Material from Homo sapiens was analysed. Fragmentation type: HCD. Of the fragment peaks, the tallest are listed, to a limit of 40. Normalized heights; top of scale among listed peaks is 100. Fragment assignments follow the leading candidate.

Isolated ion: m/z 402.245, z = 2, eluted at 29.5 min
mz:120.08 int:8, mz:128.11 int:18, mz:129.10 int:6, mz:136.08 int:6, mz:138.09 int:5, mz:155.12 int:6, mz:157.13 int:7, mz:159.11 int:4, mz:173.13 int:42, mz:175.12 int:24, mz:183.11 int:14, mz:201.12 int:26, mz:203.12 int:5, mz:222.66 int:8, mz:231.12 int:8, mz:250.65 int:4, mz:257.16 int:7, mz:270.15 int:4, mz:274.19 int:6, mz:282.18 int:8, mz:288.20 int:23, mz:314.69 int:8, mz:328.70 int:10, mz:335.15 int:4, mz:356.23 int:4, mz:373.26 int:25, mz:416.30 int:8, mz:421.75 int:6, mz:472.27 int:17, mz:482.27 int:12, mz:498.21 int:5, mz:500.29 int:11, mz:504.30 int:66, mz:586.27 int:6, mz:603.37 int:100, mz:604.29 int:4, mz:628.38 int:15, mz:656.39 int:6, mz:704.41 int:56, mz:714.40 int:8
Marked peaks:
175.12 → y1 +R
274.19 → y2 +V
373.26 → y3 +V
504.30 → y4 +M
603.37 → y5 +V
704.41 → y6 +T
201.12 → b2 +VT
257.16 → y2-NH3
356.23 → y3-NH3
183.11 → b2-H2O
282.18 → b3-H2O
173.13 → a2
203.12 → int. VM-CO
231.12 → int. VM
Candidate: VTVMVVR
Assignment confidence: confident, 99%
Lower-ranked matches: none found
Elemental formula: C35H66N10O9S
Matched intensity: 64%
Backbone bonds with an ion: 6 of 6
Measured neutral mass: 802.475 Da